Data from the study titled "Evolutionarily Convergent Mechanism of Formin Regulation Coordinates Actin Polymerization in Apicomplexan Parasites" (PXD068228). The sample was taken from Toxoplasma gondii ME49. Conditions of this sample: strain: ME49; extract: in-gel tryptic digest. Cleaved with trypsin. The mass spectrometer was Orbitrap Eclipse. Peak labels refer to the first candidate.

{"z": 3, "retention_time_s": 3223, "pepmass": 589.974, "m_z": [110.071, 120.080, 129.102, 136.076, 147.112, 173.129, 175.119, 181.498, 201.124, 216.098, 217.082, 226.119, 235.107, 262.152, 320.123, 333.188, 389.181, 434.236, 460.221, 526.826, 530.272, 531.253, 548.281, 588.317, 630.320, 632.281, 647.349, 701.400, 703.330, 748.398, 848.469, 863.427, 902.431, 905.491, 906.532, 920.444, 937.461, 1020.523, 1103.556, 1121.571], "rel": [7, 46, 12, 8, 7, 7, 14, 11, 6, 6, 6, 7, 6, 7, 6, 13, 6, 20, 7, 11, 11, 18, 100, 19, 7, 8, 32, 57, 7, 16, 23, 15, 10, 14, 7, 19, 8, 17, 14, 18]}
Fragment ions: y(1) +R (175.12) | y(2) +S (262.15) | y(3) +A (333.19) | y(4) +T (434.24) | y(5) +N (548.28) | y(6) +V (647.35) | y(7) +T (748.40) | y(8) +D (863.43) | y(9) +G (920.44) | b(5) (588.32) | b(6) +L (701.40) | b(7) +F (848.47) | b(8) +G (905.49) | b(9) +D (1020.52) | b(10) +T (1121.57) | y(5)-H2O (530.27) | y(5)-NH3 (531.25) | y(6)-NH3 (630.32) | y(9)-H2O (902.43) | b(10)-H2O (1103.56) | internal TV-CO (173.13) | internal TV (201.12) | internal NT (216.10) | internal DT (217.08) | internal PQ (226.12) | internal YA (235.11) | internal FGD (320.12) | internal PQY (389.18) | internal PQYA (460.22) | imm F (120.08) | imm Y (136.08)
Candidate peptides:
* KPQYALFGDTVNTASR, 99%
Formula: C78H122N22O25 | Theoretical neutral mass: 1766.8951 Da | Intensity explained: 87% | Bond coverage: 11 of 15 | Protein match: guanylate cyclase (TGME49_254370, S8GT16) | Protein positions: 3133-3148 | Neutral mass: 1766.900 Da